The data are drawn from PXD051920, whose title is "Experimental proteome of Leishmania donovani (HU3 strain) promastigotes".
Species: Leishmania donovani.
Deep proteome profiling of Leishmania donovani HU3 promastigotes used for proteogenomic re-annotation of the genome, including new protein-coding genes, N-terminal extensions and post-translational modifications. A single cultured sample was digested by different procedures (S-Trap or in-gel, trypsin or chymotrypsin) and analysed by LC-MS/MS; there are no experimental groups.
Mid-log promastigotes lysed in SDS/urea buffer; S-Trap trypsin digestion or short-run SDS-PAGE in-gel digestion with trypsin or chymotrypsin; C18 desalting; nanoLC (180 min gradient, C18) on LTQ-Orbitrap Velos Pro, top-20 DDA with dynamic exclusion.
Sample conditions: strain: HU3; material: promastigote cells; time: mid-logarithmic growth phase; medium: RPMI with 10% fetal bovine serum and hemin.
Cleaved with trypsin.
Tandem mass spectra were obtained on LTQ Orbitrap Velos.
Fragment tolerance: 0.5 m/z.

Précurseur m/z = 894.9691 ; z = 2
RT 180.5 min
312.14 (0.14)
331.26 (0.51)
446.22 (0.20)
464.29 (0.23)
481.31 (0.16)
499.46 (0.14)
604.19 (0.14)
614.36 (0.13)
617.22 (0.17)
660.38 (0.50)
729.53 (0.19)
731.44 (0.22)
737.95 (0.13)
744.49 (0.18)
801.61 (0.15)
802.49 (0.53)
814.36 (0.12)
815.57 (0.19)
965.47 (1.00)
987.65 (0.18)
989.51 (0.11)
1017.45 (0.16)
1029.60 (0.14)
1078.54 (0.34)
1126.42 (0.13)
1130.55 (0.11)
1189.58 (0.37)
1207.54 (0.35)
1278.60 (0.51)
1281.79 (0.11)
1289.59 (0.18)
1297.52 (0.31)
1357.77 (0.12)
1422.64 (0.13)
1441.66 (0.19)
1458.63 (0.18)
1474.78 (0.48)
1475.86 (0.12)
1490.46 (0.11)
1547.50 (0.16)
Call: WGAPVAELYAALTDPSK
How sure: 99%
Modifications: none
Theoretical neutral mass: 1787.9094 Da
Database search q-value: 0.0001
Observed mass: 1787.924 Da
Order taken from the database: W1-A3, P4-V5, L12-T13, P15-K17
Ion assignments:
331.26 → y3+
446.22 → y4+
604.19 → y11++
660.38 → y6+
731.44 → y7+
737.95 → y14++
802.49 → y8+
965.47 → y9+
987.65 → b9+
1078.54 → y10+
1207.54 → y11+
1278.60 → y12+
1458.63 → b14+
1474.78 → y14+
1475.86 → y14+ isotope